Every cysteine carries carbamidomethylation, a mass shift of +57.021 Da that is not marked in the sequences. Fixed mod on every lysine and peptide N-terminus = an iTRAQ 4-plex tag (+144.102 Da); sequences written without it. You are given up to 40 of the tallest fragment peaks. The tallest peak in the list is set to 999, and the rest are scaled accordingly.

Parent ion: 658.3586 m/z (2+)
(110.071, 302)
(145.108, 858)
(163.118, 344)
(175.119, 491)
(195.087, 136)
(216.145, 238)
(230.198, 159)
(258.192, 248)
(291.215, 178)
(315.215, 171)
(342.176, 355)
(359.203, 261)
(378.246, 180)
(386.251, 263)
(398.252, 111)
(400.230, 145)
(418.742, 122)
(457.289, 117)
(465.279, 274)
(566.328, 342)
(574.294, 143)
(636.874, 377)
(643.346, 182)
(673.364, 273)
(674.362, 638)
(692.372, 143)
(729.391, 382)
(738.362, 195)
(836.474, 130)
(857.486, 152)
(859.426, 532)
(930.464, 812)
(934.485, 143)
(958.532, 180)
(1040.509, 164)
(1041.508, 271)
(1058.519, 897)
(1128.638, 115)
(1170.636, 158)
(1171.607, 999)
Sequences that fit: {"IQAGEVSQPSR": 0.99}
Mods: only the fixed ones
Theoretical neutral mass: 1314.7014 Da
Error: +1.0 ppm
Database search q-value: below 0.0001
Source protein: Partner of Y14 and mago (Pym1, Q8CHP5)
Residues: 170-180
Species: Mus musculus
Observed mass: 1314.703 Da
Annotation:
m/z 1058.519: y10
m/z 145.108: cleaved tag
m/z 930.464: y9
m/z 859.426: y8
m/z 175.119: y1
m/z 342.176: y3-NH3
m/z 673.364: y6
m/z 386.251: b2
m/z 359.203: y3
m/z 258.192: b1
m/z 643.346: b5
m/z 1040.509: y10-H2O
m/z 230.198: a1
m/z 574.294: y5
m/z 457.289: b3

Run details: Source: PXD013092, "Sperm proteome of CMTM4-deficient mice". In terms of species, the sample is from Mus musculus. Recorded for this sample: material: sperm; itraq mix: Cmtm4 knockout and wild type. The protein sample was treated with trypsin for digestion. The mass spectrometer used for acquisition was Q Exactive.